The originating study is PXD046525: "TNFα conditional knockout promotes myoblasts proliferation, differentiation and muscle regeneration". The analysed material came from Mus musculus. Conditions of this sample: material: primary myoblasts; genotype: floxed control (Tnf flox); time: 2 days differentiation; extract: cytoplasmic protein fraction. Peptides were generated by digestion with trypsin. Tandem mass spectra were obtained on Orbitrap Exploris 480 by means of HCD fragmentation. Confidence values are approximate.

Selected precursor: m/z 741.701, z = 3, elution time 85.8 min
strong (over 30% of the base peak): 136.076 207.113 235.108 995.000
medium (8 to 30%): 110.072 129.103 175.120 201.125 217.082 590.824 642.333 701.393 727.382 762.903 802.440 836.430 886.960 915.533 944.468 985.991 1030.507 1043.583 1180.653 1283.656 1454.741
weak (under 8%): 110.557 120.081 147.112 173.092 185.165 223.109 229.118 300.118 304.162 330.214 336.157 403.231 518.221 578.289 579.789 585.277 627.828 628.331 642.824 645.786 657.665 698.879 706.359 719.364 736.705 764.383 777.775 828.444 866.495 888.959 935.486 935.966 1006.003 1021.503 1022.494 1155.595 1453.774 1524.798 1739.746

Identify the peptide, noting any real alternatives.
YATDTFAGLCHQLTNALVER
Probability correct: 99%

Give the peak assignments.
{"immonium H": 110.072, "immonium F": 120.081, "immonium Y": 136.076, "int AT": 173.092, "y1": 175.120, "int VE-CO": 201.125, "a2": 207.113, "int TD": 217.082, "int VE": 229.118, "b2": 235.108, "y2": 304.162, "b3": 336.157, "y3": 403.231, "y10++": 590.824, "y11++": 642.333, "b12-H2O++": 645.786, "y12++": 698.879, "y6": 701.393, "y13++": 727.382, "y14++": 762.903, "y7": 802.440, "y15++": 836.430, "y16++": 886.960, "y8": 915.533, "y17-H2O++": 935.486, "y17-NH3++": 935.966, "y17++": 944.468, "y18-H2O++": 985.991, "y18++": 995.000, "y19-H2O++": 1021.503, "y19++": 1030.507, "y9": 1043.583, "y10": 1180.653, "y11": 1283.656, "y13": 1453.774, "y14": 1524.798}

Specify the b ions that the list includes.
b2 and b3.

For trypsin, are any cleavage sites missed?
It has none.

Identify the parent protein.
COP9 signalosome complex subunit 3 (Cops3, O88543), residues 95 to 114; number of other genes with the same peptide: 1.

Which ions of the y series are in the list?
y1, y2, y3, y6, y7, y8, y9, y10, y11, y12, y13, y14, y15, y16, y17, y18 and y19.